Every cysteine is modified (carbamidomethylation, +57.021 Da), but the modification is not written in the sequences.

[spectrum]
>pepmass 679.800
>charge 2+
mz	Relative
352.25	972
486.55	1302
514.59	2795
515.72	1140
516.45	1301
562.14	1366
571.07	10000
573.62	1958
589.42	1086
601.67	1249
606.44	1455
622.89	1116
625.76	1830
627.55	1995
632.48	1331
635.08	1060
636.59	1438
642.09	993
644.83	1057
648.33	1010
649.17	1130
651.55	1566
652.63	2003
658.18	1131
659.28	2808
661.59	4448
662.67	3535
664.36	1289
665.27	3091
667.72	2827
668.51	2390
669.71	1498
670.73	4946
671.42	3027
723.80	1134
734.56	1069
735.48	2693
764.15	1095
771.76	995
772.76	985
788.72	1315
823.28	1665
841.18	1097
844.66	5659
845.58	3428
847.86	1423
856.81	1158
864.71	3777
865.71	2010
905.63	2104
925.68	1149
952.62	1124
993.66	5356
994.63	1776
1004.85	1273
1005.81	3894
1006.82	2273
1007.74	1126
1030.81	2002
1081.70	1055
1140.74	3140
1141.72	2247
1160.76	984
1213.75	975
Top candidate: FAFEEDNVEMK
Conf.: 99%
Explained intensity: 30% | Bond coverage: 6 of 10 | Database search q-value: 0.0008 | Precursor neutral mass: 1357.585 Da | Order not shown by the fragments: F1-A2, D6-V8, M10-K11
Peak annotations:
735.48 y6
864.71 y7
993.66 y8
1140.74 y9
571.07 y9++
952.62 b8
1081.70 b9
606.44 b5-H2O or y10++
670.73 p-H2O++
865.71 y7 13C
994.63 y8 13C
1141.72 y9 13C

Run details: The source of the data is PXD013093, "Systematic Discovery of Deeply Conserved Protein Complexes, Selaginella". The sample under study is from Selaginella moellendorffii. The sample: run type: fraction series; material: green tissue; extract: native protein extract, size exclusion chromatography; fraction: SEC fraction 30. The proteins underwent trypsin digestion. The instrument was Orbitrap Fusion Lumos. Fragment m/z values are accurate only to about 0.5.